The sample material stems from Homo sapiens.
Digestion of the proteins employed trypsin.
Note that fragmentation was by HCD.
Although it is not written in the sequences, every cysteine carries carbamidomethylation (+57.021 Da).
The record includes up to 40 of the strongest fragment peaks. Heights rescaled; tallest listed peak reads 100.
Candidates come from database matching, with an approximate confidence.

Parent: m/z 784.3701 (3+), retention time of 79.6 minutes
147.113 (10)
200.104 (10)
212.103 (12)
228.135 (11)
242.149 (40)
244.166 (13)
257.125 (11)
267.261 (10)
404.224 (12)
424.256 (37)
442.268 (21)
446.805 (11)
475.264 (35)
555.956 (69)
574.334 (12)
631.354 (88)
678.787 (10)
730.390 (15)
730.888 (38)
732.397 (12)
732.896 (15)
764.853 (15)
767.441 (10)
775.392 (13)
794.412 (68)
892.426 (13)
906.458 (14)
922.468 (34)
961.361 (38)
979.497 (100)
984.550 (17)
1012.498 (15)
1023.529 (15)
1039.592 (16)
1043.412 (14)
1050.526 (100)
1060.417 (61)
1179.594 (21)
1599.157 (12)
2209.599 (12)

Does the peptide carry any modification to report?
Yes, the following: oxidation on M1.

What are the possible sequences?
M(ox)GYQCTFGVLQAGQYGVAQTR (very strong, 99%)

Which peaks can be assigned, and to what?
200.104 int(QA)
228.135 int(GVA)
242.149 int(LQ)
257.125 int(QAG)
404.224 y3
475.264 y4
574.334 y5
631.354 y6
794.412 y7
922.468 y8
961.361 b8
979.497 y9
1043.412 b9-NH3
1050.526 y10
1060.417 b9